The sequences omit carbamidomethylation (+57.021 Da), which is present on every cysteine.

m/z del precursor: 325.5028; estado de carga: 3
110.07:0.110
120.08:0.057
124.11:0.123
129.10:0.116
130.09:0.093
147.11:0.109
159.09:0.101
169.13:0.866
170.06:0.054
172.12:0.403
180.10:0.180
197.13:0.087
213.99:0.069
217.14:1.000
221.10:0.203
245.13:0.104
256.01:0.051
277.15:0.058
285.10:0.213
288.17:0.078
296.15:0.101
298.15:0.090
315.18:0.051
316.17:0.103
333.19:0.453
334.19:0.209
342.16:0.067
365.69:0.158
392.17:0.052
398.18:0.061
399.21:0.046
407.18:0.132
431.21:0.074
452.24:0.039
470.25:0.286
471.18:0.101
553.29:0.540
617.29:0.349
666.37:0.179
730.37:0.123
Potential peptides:
  LMIM[Oxidation]HWK	secure
Mass error: -1.2 ppm
Matched intensity: 61%
Bond coverage: 6 of 6
Protein's organism: Homo sapiens
Measured neutral mass: 973.487 Da
Explained peaks:
m/z 110.07: imm(H)
m/z 129.10: y1-H2O+
m/z 130.09: y1-NH3+
m/z 147.11: y1+
m/z 159.09: imm(W)
m/z 217.14: a2+
m/z 245.13: b2+
m/z 285.10: M[Oxidation]H internal
m/z 315.18: y2-H2O+
m/z 316.17: y2-NH3+
m/z 333.19: y2+
m/z 365.69: y5++
m/z 392.17: MIM[Oxidation] internal
m/z 398.18: IM[Oxidation]H internal
m/z 399.21: y6-CH4SO++
m/z 431.21: y6++
m/z 452.24: y3-H2O+
m/z 470.25: y3+
m/z 471.18: M[Oxidation]HW internal
m/z 553.29: y4-CH4SO+
m/z 617.29: y4+
m/z 666.37: y5-CH4SO+
m/z 730.37: y5+

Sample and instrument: Taxonomy: Homo sapiens. Cleavage enzyme: trypsin. The fragmentation method was HCD.